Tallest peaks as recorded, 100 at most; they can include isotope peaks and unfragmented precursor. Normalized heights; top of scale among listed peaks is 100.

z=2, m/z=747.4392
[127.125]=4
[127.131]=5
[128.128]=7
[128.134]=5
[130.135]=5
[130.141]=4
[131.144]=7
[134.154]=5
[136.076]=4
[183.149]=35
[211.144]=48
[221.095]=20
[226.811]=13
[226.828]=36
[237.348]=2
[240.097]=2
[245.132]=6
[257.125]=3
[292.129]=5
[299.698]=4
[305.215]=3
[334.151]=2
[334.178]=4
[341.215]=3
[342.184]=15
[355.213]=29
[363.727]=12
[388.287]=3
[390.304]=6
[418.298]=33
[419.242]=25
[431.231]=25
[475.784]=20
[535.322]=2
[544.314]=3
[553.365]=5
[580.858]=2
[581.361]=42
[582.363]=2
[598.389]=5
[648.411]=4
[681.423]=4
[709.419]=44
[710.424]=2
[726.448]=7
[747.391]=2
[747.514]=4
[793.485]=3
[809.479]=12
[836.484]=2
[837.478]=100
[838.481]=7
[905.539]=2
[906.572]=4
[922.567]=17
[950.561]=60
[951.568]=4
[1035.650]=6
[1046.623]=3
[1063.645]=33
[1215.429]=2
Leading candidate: [TMTpro]-LYQQLLPLMA
Match probability: 0.99
Not ruled out: none found
Mods: a TMTpro tag on the N-terminus | Formula: C64[13C]7H117N13[15N]2O17S | Monoisotopic mass: 1492.8648 Da | Error: -0.6 ppm | Explained intensity: 76% | Backbone bonds with an ion: 8 of 9 | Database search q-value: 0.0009 | Residues whose order the peaks leave open: M9-A10
Annotated peaks:
mz,ion
837.478,b4
950.561,b5
211.144,int. LP
709.419,b3
581.361,b2
183.149,int. LP-CO
418.298,b1
1063.645,b6
431.231,y4
221.095,y2
922.567,a5
342.184,int. PLM
809.479,a4
128.128,tag reporter
838.481,b4 iso1
131.144,tag reporter
390.304,a1
245.132,int. LM
1035.650,a6
292.129,int. YQ
553.365,a2
134.154,tag reporter
128.134,tag reporter
127.131,tag reporter
130.135,tag reporter
681.423,a3
951.568,b5 iso1
334.178,y3
127.125,tag reporter
136.076,imm. Y
130.141,tag reporter
1046.623,b6-NH3
305.215,tag ion
544.314,y5
257.125,int. QQ
710.424,b3 iso1
582.363,b2 iso1

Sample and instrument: The digestion used trypsin. Mass spectrometer used: Orbitrap Fusion Lumos.